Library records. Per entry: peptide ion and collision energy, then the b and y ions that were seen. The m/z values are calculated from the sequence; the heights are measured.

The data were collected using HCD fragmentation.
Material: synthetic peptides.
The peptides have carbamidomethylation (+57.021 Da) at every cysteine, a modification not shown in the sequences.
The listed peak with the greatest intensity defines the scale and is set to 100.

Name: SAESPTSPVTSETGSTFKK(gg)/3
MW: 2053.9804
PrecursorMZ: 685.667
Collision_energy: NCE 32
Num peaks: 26
131.081 85 y1++
159.076 100 b2
261.156 23 y1
288.119 44 b3
375.151 18 b4
389.251 33 y2
441.738 7 y7++
536.319 18 y3
600.299 15 y10++
637.367 19 y4
660.284 13 b7
698.359 29 y12++
724.399 23 y5
741.875 19 y13++
781.420 56 y6
840.926 41 y15++
856.405 9 b9
882.468 61 y7
884.442 16 y16++
1011.511 19 y8
1098.543 43 y9
1199.590 58 y10
1298.659 12 y11
1395.711 45 y12
1482.743 8 y13
1583.791 7 y14

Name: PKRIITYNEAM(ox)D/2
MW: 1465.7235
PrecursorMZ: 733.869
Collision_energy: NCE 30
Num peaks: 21
226.155 3 b2
281.080 91 y2
352.117 33 y3
382.256 8 b3
481.160 6 y4
493.793 14 b8++
495.340 9 b4
558.314 54 b9++
593.833 100 b10++
595.203 9 y5
608.424 47 b5
667.350 65 b11++
685.343 5 y11++
709.472 9 b6
758.266 3 y6
859.314 6 y7
872.535 25 b7
986.578 24 b8
1115.621 50 b9
1186.658 59 b10
1241.583 3 y10

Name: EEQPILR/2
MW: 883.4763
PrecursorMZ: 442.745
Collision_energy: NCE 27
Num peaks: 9
175.119 11 y1
249.674 15 y4++
259.092 4 b2
288.203 16 y2
387.151 2 b3
401.287 6 y3
498.340 100 y4
626.398 17 y5
755.441 1 y6

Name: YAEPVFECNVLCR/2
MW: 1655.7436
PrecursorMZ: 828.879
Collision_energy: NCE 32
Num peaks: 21
175.119 11 y1
235.108 71 b2
335.150 18 y2
364.150 13 b3
411.191 2 y6++
448.234 21 y3
461.203 4 b4
547.302 8 y4
549.247 5 y8++
560.271 3 b5
598.781 1 y9++
647.308 41 y10++
661.345 14 y5
707.340 2 b6
821.376 46 y6
950.418 49 y7
1097.487 100 y8
1196.555 19 y9
1293.608 75 y10
1422.650 6 y11
1493.688 2 y12

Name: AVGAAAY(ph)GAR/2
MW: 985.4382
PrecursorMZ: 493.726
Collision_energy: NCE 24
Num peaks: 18
171.113 34 b2
175.119 2 y1
228.134 20 b3
299.171 15 b4
303.178 6 y3
309.126 1 y5++
344.644 16 y6++
370.208 7 b5
380.163 3 y7++
408.674 17 y8++
441.246 2 b6
458.208 10 y9++
546.207 15 y4
617.244 34 y5
684.275 1 b7
688.281 51 y6
759.319 9 y7
816.340 100 y8

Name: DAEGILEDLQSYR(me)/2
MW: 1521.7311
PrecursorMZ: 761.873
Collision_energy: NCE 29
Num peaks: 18
187.071 19 b2
189.135 4 y1
316.114 11 b3
352.198 5 y2
373.135 36 b4
439.230 10 y3
486.219 18 b5
567.289 11 y4
599.304 2 b6
668.841 2 y11++
680.373 11 y5
728.346 2 b7
795.400 26 y6
924.442 55 y7
1037.526 100 y8
1150.610 9 y9
1207.632 18 y10
1336.674 2 y11

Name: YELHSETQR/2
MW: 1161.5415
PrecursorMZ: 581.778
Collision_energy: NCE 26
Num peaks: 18
175.119 6 y1
293.113 47 b2
303.178 2 y2
379.183 64 y6++
404.225 10 y3
406.197 8 b3
435.725 100 y7++
500.246 20 y8++
533.268 15 y4
543.256 26 b4
620.300 87 y5
630.288 7 b5
757.359 55 y6
759.331 4 b6
860.378 2 b7
870.443 31 y7
988.437 3 b8
999.485 2 y8